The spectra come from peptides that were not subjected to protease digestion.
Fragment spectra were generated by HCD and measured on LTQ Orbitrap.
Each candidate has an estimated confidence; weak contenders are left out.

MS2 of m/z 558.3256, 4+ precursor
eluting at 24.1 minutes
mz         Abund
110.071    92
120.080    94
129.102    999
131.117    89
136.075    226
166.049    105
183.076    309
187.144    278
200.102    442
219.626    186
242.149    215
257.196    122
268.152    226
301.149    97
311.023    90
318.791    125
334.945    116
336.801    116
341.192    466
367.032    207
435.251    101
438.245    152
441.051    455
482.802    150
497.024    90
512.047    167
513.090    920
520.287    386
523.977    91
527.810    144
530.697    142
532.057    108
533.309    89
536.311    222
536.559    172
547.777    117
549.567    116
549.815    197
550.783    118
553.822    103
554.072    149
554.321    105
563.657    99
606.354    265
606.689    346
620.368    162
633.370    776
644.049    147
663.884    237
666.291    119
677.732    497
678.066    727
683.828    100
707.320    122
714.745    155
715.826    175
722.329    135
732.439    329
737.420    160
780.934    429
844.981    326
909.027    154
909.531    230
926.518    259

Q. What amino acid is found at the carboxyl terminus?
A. Threonine, symbol T.

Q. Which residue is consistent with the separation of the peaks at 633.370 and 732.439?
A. Delta = 99.069; match: valine (V) (residue mass 99.068).

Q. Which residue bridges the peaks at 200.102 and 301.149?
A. Here the gap is 101.047, a match for threonine (T) with its residue mass of 101.048.

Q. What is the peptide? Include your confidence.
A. AQTIKKSFSGKKGHVLFRPT
Match confidence: high
Also possible: none found

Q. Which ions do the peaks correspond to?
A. 110.071 (Imm-H); 120.080 (Imm-F); 183.076 (b2-NH3); 200.102 (b2); 301.149 (b3); 435.251 (y7(2+)); 520.287 (y4); 527.810 (y9(2+)); 533.309 (b15(3+)); 553.822 (prec-H2O(4+)); 554.072 (prec-NH3(4+)); 554.321 (prec-NH3(4+) iso1); 563.657 (y15(3+)); 606.354 (y16(3+)); 606.689 (y16(3+) iso1); 620.368 (y11(2+)); 633.370 (y5); 644.049 (y17(3+)); 663.884 (y12(2+)); 677.732 (y18(3+)); 678.066 (y18(3+) iso1); 732.439 (y6); 737.420 (y13(2+)); 780.934 (y14(2+)); 844.981 (y15(2+)); 909.027 (y16(2+)); 909.531 (y16(2+) iso1); 926.518 (y8)